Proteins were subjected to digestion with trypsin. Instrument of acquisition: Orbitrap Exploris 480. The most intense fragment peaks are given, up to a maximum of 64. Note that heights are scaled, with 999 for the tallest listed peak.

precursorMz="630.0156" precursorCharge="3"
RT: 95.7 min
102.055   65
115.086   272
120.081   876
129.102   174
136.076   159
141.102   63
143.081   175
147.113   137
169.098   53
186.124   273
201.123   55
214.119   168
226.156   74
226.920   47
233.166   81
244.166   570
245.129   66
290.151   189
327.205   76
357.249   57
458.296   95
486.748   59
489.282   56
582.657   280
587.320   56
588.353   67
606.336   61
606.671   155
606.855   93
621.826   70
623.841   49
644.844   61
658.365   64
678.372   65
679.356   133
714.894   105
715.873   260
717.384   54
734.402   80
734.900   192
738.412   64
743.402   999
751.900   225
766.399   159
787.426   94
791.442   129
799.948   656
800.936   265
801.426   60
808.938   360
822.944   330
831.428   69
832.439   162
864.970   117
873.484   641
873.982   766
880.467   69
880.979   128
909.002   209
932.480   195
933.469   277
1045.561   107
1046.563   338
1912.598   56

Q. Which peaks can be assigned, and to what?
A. [(102.055, "imm E"), (115.086, "a2"), (120.081, "imm F"), (129.102, "y1-H2O"), (143.081, "b2"), (147.113, "y1"), (226.156, "y2-H2O"), (244.166, "y2"), (290.151, "b3"), (357.249, "y3"), (458.296, "y4"), (582.657, "y15+++"), (606.336, "y16+++"), (606.855, "y10++"), (658.365, "b12++"), (714.894, "y12++"), (715.873, "b13++"), (734.402, "y13-H2O++"), (734.900, "y13-NH3++"), (743.402, "y13++"), (766.399, "b14++"), (791.442, "y14-NH3++"), (799.948, "y14++"), (822.944, "b15++"), (864.970, "y15-NH3++"), (873.484, "y15++"), (873.982, "y15++ 13C"), (909.002, "y16++")]

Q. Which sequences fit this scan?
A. AAFLGSEVRLRDDTLPK
Confidence: 99%
Could also be: none close
Likely co-fragmented peptide: NVLTNEVSNLR, charge 2, m/z 629.84; its peaks: b2 214.119, b3 327.205, y4 489.282, y7 831.428, y8 932.480, y9 1045.561